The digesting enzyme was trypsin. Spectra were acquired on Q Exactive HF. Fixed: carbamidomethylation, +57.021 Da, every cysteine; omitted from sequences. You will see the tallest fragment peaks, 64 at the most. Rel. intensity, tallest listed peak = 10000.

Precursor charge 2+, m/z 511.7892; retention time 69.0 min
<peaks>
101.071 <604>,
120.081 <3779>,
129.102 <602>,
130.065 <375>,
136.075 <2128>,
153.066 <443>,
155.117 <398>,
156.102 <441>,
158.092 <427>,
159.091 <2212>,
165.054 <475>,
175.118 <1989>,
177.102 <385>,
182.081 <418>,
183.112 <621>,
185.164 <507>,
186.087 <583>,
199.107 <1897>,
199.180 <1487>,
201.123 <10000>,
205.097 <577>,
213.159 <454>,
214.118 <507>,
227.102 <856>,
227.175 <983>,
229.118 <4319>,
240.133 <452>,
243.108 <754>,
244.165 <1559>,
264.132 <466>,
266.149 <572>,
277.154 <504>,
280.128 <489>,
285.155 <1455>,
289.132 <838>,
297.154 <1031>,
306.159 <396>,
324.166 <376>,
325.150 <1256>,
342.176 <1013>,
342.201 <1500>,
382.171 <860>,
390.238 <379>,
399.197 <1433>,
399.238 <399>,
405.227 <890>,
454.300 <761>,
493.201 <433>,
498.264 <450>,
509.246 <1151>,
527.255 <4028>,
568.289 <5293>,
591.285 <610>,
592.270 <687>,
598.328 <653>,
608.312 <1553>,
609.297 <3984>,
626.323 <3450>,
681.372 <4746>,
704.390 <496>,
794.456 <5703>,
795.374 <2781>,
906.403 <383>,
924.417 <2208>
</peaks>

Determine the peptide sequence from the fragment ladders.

The precursor at m/z 511.7892, charge 2+, has a neutral mass of 1021.564 Da.

From a start of water plus a proton (19.018), the y ions read from the C-terminal end:
y1 175.118: +156.100 = R
y2 306.159: +131.041 = M
y3 405.227: +99.068 = V
y4 568.289: +163.062 = Y
y5 681.372: +113.083 = L/I
y6 794.456: +113.084 = L/I
The last y ion falls 228.12 short of MH+, which corresponds to a gap that could be D + L/I, or E + V

b series, read from the N-terminus, starting from a proton (1.007):
b2 229.118: +228.111 = a gap that could be D + L/I, or E + V, or M + P
b3 342.201: +113.083 = L/I

That gives <gap 228.111>LLYVMR; these steps do not settle the rest. Each L may be isoleucine.

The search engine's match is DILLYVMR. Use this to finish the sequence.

Gap 228.111 -> DI (228.111)
The whole peptide comes to 1021.563 Da, against 1021.564 measured.

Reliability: very strong
Ion assignments: 136.075: Y immonium, 158.092: y1-NH3, 175.118: y1, 199.180: int IL-CO, 201.123: a2, 227.175: int IL, 229.118: b2, 277.154: int LY, 289.132: y2-NH3, 306.159: y2, 342.201: b3, 390.238: int LLY, 405.227: y3, 568.289: y4, 681.372: y5, 794.456: y6